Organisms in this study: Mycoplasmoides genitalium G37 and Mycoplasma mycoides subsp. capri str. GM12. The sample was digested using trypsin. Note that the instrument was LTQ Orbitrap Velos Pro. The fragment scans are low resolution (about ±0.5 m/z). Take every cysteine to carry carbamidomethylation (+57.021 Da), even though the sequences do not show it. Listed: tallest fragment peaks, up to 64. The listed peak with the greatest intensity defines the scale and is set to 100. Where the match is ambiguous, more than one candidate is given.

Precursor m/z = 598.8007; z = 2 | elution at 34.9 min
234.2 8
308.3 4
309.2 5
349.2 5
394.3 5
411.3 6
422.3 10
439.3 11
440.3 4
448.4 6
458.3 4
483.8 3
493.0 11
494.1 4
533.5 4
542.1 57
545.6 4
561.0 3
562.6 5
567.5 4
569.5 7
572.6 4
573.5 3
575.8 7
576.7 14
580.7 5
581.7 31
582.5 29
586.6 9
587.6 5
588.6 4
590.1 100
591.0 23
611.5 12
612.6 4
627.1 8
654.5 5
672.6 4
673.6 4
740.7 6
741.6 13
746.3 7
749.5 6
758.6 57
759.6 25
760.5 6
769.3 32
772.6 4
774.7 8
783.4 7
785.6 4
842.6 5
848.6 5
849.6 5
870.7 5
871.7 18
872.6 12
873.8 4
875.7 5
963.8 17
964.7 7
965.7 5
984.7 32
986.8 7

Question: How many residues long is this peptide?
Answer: 10 residues.

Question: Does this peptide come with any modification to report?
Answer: No, nothing to report.

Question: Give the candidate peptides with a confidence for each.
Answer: NPNIFYVDSK
Match confidence: 99%
Other candidates: none found

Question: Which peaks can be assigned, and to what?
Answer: 234.2 y(2) | 448.4 y(4) | 611.5 y(5) | 758.6 y(6) | 871.7 y(7) | 542.1 y(9)++ | 439.3 b(4) | 586.6 b(5) | 749.5 b(6) | 848.6 b(7) | 963.8 b(8) | 741.6 y(6)-NH3 | 308.3 b(3)-H2O | 309.2 b(3)-NH3 | 422.3 b(4)-NH3 | 569.5 b(5)-NH3 | 411.3 a(4) | 590.1 p-H2O++ | 440.3 b(4) M+1 | 612.6 y(5) M+1 | 759.6 y(6) M+1 | 872.6 y(7) M+1 | 964.7 b(8) M+1